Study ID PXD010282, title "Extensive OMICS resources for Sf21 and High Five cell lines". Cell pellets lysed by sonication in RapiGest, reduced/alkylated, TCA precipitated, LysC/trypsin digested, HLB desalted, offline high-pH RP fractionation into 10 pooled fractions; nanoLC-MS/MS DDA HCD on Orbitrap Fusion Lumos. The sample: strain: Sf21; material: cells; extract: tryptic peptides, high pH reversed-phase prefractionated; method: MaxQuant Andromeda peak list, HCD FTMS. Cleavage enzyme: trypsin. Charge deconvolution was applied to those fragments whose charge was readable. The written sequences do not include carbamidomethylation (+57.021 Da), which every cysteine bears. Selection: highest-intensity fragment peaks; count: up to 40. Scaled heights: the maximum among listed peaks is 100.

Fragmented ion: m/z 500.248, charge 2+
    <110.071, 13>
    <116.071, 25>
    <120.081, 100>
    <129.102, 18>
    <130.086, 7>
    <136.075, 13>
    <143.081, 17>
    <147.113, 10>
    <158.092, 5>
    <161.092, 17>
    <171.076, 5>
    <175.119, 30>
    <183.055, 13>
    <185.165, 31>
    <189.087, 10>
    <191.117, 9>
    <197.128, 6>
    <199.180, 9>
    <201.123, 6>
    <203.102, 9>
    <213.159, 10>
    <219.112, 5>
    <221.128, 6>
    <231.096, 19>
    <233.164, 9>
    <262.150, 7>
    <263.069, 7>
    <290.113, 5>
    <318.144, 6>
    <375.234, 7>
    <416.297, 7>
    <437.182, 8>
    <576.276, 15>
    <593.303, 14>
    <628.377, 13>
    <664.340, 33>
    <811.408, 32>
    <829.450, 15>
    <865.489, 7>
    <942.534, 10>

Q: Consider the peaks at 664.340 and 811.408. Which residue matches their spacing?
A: gap=147.068; residue=phenylalanine (F); residue mass=147.068

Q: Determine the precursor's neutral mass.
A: Subtract 1.00728 from the m/z and multiply the result by 2: 998.481 Da.

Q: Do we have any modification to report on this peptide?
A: Yes, the peptide is modified: dioxidation on W5.

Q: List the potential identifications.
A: {"STFAW[Dioxidation]ISR": "90%"}

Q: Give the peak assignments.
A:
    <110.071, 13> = unknown
    <116.071, 25> = unknown
    <120.081, 100> = F immonium
    <129.102, 18> = unknown
    <130.086, 7> = unknown
    <136.075, 13> = unknown
    <143.081, 17> = unknown
    <147.113, 10> = unknown
    <158.092, 5> = y1-NH3
    <161.092, 17> = a2
    <171.076, 5> = b2-H2O
    <175.119, 30> = y1
    <183.055, 13> = unknown
    <185.165, 31> = unknown
    <189.087, 10> = b2
    <191.117, 9> = int. FA-CO
    <197.128, 6> = unknown
    <199.180, 9> = unknown
    <201.123, 6> = int. IS
    <203.102, 9> = unknown
    <213.159, 10> = unknown
    <219.112, 5> = int. FA
    <221.128, 6> = unknown
    <231.096, 19> = unknown
    <233.164, 9> = unknown
    <262.150, 7> = y2
    <263.069, 7> = unknown
    <290.113, 5> = int. AW[Dioxidation]
    <318.144, 6> = b3-H2O
    <375.234, 7> = y3
    <416.297, 7> = unknown
    <437.182, 8> = int. FAW[Dioxidation]
    <576.276, 15> = y4-NH3
    <593.303, 14> = y4
    <628.377, 13> = unknown
    <664.340, 33> = y5
    <811.408, 32> = y6
    <829.450, 15> = unknown
    <865.489, 7> = unknown
    <942.534, 10> = unknown

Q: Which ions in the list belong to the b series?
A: b2.

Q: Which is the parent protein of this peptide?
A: Zinc finger protein-like 1 homolog (LOC118275888, A0A2H1WQ04, Spodoptera frugiperda), residues 248 to 255 (other genes whose proteins hold it: 1).

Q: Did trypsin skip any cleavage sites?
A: Missed sites: 0.